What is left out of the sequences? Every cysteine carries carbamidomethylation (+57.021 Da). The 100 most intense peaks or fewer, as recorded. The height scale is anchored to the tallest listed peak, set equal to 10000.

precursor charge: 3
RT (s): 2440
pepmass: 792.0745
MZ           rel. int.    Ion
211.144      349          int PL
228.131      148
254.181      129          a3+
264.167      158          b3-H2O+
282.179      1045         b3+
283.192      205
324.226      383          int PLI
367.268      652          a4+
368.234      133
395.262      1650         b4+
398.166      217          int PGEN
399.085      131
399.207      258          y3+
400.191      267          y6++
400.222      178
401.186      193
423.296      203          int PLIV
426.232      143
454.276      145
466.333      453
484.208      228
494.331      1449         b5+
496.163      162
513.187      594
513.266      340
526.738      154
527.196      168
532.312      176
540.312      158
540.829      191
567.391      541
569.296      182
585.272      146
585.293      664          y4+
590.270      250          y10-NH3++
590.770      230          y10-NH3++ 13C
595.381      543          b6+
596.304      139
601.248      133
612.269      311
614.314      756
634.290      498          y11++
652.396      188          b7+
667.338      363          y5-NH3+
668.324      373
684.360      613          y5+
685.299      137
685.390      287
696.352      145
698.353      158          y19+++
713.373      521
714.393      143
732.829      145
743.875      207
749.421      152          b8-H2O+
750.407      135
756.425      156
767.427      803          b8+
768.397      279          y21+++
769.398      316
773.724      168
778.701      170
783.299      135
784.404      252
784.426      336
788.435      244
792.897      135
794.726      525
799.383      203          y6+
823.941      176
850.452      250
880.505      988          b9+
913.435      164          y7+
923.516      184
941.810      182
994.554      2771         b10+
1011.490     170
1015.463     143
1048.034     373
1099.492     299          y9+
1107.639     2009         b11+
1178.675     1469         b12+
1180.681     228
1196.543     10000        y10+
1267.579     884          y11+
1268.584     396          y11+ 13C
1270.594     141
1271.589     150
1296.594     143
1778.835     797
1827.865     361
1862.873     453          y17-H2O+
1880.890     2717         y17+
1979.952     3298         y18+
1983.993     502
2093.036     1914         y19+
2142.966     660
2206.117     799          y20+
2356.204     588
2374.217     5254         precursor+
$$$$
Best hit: APLIVTGDLNIAPGENDVWSHR (0.98)
Calculated mass: 2373.2077 Da | Mass error: -2.5 ppm | Intensity explained: 74% | Bonds covered: 18 of 21 | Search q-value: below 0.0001 | Protein match: Exodeoxyribonuclease III (CCNA_03821, A0A0H3CG43) | Taxon: Caulobacter vibrioides

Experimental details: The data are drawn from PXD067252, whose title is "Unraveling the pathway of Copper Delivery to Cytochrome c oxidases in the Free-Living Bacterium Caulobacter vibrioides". Sample origin: Caulobacter vibrioides NA1000. Sample details: strain: NA1000; material: whole cells. Digestion protease: trypsin. Acquired on timsTOF Pro.